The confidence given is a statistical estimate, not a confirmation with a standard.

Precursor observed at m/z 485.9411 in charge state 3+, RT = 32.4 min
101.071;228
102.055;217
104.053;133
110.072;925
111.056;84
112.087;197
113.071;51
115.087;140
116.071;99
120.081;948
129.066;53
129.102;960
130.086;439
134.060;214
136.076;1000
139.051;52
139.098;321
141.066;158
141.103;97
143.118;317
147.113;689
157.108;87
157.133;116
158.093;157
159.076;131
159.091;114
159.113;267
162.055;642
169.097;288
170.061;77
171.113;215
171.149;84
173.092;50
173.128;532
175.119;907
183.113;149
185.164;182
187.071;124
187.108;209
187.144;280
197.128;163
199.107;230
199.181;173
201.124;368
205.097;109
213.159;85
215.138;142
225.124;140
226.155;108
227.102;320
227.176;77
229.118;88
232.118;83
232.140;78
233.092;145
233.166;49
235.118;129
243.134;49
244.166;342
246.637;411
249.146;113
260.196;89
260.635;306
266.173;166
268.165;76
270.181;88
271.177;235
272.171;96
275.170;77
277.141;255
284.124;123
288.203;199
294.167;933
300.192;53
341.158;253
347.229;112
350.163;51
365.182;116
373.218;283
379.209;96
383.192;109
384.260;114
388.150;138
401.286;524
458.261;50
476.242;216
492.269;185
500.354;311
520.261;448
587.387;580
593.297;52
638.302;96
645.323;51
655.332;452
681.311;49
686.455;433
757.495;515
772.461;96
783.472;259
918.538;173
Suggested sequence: no reliable match
Precursor neutral mass: 1454.801 Da

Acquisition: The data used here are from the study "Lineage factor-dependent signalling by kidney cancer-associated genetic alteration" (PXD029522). Taxon: Homo sapiens. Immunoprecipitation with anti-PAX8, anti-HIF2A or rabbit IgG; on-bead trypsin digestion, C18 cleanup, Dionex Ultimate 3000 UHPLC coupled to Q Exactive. The protein sample was treated with trypsin for digestion. Data were collected with HCD fragmentation on Q Exactive.